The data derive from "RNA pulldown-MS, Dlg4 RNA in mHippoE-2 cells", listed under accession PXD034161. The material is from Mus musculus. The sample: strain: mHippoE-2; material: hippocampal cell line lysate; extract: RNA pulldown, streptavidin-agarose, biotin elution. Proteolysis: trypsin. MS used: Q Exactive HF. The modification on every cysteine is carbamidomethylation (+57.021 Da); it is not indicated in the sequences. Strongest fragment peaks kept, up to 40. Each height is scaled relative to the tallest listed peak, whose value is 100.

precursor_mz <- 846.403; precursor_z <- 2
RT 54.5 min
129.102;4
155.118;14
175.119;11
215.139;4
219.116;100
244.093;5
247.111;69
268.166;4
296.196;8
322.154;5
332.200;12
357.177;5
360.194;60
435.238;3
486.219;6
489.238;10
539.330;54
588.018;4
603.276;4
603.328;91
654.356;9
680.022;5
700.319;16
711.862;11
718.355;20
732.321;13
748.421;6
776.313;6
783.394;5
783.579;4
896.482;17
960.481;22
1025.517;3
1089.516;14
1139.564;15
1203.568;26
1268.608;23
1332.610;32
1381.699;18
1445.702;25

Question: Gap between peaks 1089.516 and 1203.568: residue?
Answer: The gap equals 114.052 and corresponds to asparagine (N), which has a residue mass of 114.043.

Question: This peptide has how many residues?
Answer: 14 residues.

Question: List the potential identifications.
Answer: M[+15.9949]VIENELEDPAIM[+15.9949]R
Estimated probability: 0.99

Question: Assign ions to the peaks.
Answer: 175.119 [y1], 322.154 [y2], 435.238 [y3], 603.328 [y5], 718.355 [y6], 960.481 [y8], 1089.516 [y9], 1203.568 [y10], 1332.610 [y11], 1445.702 [y12], 247.111 [b2], 360.194 [b3], 489.238 [b4], 603.276 [b5], 732.321 [b6], 539.330 [y5-64], 654.356 [y6-64], 896.482 [y8-64], 1139.564 [y10-64], 1268.608 [y11-64], 1381.699 [y12-64], 296.196 [b3-64], 219.116 [a2], 332.200 [a3], 244.093 [EN internal], 357.177 [IEN internal], 486.219 [IENE internal]

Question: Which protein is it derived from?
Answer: Protein PAT1 homolog 1 (Patl1, Q3TC46), residues 93 to 106.

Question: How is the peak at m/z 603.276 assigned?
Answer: That peak, m/z 603.276, is b5: the first 5 residues (MVIEN), charge 1+.

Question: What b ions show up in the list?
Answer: b2, b3, b4, b5 and b6.

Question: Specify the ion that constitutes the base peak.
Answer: At m/z 219.116: a2, corresponding to the first 2 residues (MV), charge 1+, minus CO.